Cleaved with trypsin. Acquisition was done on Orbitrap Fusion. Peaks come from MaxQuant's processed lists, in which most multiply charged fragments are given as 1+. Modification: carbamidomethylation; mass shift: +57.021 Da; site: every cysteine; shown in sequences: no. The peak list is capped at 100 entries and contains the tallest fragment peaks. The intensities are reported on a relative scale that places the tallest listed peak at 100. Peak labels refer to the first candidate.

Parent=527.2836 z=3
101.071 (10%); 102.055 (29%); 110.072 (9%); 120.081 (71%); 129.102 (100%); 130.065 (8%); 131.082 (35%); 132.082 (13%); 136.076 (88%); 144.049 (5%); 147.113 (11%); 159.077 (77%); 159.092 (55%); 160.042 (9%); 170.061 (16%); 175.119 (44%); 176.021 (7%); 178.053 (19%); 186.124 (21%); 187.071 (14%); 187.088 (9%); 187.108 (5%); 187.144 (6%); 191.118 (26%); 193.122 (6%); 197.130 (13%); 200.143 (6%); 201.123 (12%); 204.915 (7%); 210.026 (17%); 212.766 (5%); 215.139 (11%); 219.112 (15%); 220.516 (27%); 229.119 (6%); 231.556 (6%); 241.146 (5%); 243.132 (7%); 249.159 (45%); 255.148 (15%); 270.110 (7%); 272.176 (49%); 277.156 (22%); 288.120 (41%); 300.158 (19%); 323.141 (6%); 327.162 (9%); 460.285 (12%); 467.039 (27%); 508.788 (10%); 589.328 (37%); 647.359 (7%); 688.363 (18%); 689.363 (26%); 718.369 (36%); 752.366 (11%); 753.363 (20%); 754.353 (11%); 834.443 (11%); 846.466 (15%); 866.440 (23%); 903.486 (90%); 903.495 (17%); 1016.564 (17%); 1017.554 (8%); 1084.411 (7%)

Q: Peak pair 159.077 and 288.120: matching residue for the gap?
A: It works out to 129.043, which fits glutamate (E) (residue mass 129.043).

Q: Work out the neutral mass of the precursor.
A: Result 1578.829 Da; calc: (m/z − 1.00728) × 3.

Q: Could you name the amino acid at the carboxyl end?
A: R, arginine.

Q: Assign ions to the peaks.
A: 175.119 y1, 460.285 y4, 589.328 y5, 718.369 y6, 846.466 y7, 903.486 y8, 1016.564 y9, 508.788 y9^2, 159.077 b2, 288.120 b3, 186.124 y3-H2O^2, 270.110 b3-H2O, 131.082 a2, 102.055 Imm-E, 136.076 Imm-Y

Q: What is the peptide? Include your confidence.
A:
1. TGELYIGKEEATLR (prob. 0.99)

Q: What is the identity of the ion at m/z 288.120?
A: The ion at m/z 288.120 is b3, corresponding to the first 3 residues (TGE), charge 1+.

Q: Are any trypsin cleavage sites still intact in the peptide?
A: Missed cleavage count: 1; located after K8.

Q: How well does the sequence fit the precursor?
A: The expected m/z is 527.2824, making the error +2.3 ppm.